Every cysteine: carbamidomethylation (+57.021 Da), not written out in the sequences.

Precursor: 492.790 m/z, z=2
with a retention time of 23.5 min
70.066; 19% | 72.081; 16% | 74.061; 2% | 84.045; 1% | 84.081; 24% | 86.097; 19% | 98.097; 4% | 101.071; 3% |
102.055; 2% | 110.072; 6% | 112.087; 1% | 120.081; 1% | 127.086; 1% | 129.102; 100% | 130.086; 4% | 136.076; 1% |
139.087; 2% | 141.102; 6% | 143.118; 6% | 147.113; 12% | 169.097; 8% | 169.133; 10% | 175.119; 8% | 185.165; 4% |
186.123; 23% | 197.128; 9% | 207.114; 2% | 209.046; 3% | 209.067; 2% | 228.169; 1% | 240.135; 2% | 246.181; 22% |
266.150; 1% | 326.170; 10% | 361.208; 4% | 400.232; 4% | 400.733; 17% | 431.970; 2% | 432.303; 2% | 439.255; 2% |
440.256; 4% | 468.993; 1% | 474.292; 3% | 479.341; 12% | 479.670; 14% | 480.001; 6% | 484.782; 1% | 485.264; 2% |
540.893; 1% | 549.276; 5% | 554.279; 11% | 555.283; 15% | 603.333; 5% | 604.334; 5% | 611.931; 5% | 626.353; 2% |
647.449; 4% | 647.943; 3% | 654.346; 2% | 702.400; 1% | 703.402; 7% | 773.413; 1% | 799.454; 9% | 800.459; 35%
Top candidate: GKPVEIDVK (0.99)
Mods: none | Formula: C44H77N11O14 | Matched intensity: 58% | Measured neutral mass: 983.565 Da | Order not shown by the fragments: G1-K2
Explained peaks:
y1	147.113
y2	246.181
y3	361.208
y4	474.292
y5	603.333
y6	702.400
y7	799.454
y7++	400.232
b2	186.123
y1-H2O	129.102
y1-NH3	130.086
y2-H2O	228.169
b2-NH3	169.097
b3-NH3	266.150
int PVE	326.170
int PVEI	439.255
int PVEID	554.279
P immonium	70.066
V immonium	72.081
E-H2O immonium	84.045
K-NH3 immonium	84.081
L/I immonium	86.097
E immonium	102.055

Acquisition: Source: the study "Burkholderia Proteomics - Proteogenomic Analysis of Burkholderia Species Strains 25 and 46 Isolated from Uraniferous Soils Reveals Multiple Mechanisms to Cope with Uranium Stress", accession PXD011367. organism=Burkholderia sp. H5.7(2011). Experimental condition: strain: SRS-46; genome: SAMN08567954; material: cells; treatment: uranyl nitrate; dose: 1000 µM uranium; time: 1 day; medium: 4 M medium with 0.04% yeast extract. Proteins were digested with trypsin. Acquisition was done on Q Exactive.